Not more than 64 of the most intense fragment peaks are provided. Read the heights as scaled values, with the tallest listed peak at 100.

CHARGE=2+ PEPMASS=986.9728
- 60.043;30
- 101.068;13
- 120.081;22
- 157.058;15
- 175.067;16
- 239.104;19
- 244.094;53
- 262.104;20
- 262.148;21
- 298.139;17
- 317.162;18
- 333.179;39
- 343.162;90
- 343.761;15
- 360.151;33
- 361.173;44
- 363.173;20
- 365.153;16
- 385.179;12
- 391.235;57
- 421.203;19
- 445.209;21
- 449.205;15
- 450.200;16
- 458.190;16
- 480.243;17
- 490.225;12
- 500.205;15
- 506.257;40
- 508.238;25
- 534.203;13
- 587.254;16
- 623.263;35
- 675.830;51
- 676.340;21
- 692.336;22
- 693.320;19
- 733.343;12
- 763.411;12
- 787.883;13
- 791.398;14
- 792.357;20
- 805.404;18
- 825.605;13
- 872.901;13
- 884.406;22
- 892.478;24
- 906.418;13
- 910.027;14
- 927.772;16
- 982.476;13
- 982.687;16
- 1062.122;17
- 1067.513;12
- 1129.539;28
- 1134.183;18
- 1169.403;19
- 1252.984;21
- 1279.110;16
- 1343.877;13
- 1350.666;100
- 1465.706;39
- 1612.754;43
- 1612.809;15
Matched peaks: {"y3 +PFK": 391.235, "y4 +D": 506.257, "y5 +W": 692.336, "y6 +V": 791.398, "y7 +D": 906.418, "y11": 1350.666, "y11++": 675.830, "y12 +D": 1465.706, "y12++": 733.343, "y13 +F": 1612.754, "b3 +SSS": 262.104, "b4 +V": 361.173, "b5 +F": 508.238, "b6 +D": 623.263, "b10": 1067.513, "b2-H2O": 157.058, "b3-H2O": 244.094, "b4-H2O": 343.162, "b5-H2O": 490.225, "a5": 480.243, "int(FDP)": 360.151, "int(SSVF)": 421.203, "imm. F": 120.081}
Leading candidate: SSSVFDPFSLDVWDPFK
Assignment confidence: 99%
Modified residues: none
Elemental formula: C94H129N19O28
Calculated mass: 1971.9254 Da
Precursor mass error: +2.8 ppm
Matched intensity: 52%
Neutral mass: 1971.931 Da

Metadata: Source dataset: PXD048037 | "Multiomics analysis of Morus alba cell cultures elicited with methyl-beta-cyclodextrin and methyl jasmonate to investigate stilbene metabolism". The sample was sourced from Morus alba. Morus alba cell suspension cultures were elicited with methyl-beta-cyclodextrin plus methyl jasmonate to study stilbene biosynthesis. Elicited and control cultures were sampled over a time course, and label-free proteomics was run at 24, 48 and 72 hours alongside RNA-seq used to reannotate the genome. Recorded for this sample: material: suspension culture cells; extract: total protein, phenol extraction, tryptic digest. The enzyme used for digestion was trypsin. The fragmentation method was CID, and the measurements were made on 6550 iFunnel Q-TOF LC/MS.